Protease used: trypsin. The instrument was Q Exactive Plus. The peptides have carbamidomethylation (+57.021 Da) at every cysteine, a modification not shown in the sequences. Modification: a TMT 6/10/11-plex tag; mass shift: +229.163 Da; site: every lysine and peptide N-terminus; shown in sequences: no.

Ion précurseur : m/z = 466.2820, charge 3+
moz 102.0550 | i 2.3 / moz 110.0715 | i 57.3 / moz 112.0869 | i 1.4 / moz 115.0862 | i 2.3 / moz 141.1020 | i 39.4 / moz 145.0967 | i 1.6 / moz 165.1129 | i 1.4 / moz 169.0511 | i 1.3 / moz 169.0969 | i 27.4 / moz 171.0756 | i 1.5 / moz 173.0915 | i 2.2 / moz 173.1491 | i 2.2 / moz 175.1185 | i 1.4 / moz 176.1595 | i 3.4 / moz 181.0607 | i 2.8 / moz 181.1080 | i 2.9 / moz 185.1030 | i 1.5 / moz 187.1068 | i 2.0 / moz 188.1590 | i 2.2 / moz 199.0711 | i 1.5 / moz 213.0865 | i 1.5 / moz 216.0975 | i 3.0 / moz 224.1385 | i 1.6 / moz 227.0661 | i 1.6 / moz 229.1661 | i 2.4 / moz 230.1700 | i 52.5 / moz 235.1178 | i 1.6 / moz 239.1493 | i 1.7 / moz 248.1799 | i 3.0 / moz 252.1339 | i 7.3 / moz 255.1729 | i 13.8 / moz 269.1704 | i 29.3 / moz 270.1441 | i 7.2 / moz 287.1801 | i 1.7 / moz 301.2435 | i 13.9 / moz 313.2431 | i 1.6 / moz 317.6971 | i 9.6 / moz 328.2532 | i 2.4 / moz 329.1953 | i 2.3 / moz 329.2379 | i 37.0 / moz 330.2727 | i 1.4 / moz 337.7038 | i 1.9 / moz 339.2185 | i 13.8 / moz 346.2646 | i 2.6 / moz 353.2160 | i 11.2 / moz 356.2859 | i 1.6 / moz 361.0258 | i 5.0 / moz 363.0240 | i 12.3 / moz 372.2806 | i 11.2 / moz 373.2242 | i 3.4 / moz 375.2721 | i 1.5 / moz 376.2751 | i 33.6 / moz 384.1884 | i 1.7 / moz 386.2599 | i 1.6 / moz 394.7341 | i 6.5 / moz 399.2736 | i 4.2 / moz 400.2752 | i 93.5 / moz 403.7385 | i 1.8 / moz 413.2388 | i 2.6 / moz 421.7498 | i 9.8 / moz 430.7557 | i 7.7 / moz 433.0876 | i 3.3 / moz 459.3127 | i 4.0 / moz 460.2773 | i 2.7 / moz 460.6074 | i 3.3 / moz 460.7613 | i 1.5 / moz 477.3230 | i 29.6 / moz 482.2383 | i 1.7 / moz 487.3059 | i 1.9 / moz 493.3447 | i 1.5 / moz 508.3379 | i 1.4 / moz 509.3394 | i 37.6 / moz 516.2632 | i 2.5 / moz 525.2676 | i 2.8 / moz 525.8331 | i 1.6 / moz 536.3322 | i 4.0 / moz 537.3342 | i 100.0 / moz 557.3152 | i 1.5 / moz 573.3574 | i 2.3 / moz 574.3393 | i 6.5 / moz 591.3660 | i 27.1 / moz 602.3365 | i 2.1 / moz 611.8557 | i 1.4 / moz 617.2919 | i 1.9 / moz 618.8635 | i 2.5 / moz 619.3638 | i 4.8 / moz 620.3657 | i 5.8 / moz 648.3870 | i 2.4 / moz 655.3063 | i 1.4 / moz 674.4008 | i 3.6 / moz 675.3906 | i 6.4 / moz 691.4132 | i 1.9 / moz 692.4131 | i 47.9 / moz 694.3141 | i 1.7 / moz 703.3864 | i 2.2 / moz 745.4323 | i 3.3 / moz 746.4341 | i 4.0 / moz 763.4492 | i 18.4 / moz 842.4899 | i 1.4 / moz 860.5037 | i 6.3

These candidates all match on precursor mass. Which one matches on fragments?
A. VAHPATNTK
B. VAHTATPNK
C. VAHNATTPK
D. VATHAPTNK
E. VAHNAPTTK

A
Counting the matched b and y ions gives 15 for A, 7 for B, 7 for C, 5 for D and 9 for E.

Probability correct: 99%
Fragment matches: 537.3342 [b3]; 400.2752 [b2]; 110.0715 [imm. H]; 230.1700 [whole tag]; 692.4131 [y4]; 141.1020 [int. PA-CO]; 509.3394 [a3]; 329.2379 [b1]; 376.2751 [y1]; 477.3230 [y2]; 269.1704 [b3²⁺]; 169.0969 [int. PA]; 591.3660 [y3]; 763.4492 [y5]; 301.2435 [a1]; 372.2806 [a2]; 353.2160 [b5²⁺]; 421.7498 [y6-H2O²⁺]; 317.6971 [b4²⁺]; 430.7557 [y6²⁺]; 252.1339 [int. PAT-H2O]; 270.1441 [int. PAT]; 574.3393 [y3-NH3]; 394.7341 [b6-H2O²⁺]; 675.3906 [y4-NH3]; 860.5037 [y6]; 459.3127 [y2-H2O]; 674.4008 [y4-H2O]; 373.2242 [y5-H2O²⁺]; 460.6074 [precursor-NH3³⁺]; 216.0975 [int. TN]; 460.2773 [precursor-H2O³⁺]; 573.3574 [y3-H2O]; 173.0915 [int. AT]; 337.7038 [y4-H2O²⁺]; 403.7385 [b6²⁺]; 287.1801 [y3-H2O²⁺]; 384.1884 [int. PATN]; 235.1178 [int. HP]; 145.0967 [int. AT-CO]; 460.7613 [b7²⁺]; 842.4899 [y6-H2O]